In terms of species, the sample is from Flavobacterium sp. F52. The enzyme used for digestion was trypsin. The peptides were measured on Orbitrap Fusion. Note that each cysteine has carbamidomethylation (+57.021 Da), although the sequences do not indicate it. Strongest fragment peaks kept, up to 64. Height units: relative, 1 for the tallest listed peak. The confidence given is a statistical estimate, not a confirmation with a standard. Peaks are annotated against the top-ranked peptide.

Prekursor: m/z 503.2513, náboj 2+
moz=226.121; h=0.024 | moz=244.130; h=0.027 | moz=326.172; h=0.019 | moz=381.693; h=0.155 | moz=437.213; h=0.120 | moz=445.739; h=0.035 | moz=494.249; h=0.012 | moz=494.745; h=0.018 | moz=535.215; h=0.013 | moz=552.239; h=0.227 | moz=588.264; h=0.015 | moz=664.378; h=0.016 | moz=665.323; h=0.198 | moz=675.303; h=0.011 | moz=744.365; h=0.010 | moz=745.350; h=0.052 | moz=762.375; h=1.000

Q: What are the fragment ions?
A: 437.213 y3 +FDR | 552.239 y4 +D | 665.323 y5 +I | 762.375 y6 +P | 381.693 y6 2+ | 445.739 y7 2+ +K | 244.130 b2 +DK | 535.215 y4-NH3 | 744.365 y6-H2O | 745.350 y6-NH3 | 226.121 b2-H2O | 494.249 p-H2O 2+ | 326.172 int. PID | 588.264 int. PIDFD

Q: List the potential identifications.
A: DKPIDFDR
Match confidence: almost certain

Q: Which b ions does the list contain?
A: b2.